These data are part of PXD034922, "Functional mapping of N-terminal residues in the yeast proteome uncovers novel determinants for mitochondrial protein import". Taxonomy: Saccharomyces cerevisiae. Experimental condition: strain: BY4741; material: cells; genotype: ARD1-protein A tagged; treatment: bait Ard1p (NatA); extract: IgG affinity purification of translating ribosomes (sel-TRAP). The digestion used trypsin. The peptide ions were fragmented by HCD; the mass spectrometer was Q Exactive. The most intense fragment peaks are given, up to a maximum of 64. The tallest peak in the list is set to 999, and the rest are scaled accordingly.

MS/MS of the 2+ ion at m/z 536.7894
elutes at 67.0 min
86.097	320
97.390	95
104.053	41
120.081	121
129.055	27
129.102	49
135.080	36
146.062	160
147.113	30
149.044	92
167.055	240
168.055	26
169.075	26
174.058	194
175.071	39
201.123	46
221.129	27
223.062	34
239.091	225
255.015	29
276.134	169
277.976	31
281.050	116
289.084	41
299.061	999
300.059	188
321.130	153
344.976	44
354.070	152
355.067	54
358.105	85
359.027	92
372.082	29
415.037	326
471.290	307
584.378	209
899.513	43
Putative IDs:
- (+42.01)-MDSIIPAGVK | confident
Molecular formula: C47H81N11O15S
Matched intensity: 30%
Backbone bonds with an ion: 5 of 9
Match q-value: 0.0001
Protein match: Mediator of RNA polymerase II transcription subunit 3 (PGD1, P40356)
Location: 1-10
Protein's organism: Saccharomyces cerevisiae
Order taken from the database: S3-I4, P6-V9
Peak labels: 86.097 immonium L/I, 471.290 y5, 584.378 y6, 174.058 b1, 146.062 a1, 358.105 b3-H2O, 129.102 y1-H2O, 899.513 y9, 289.084 b2, 104.053 immonium M, 147.113 y1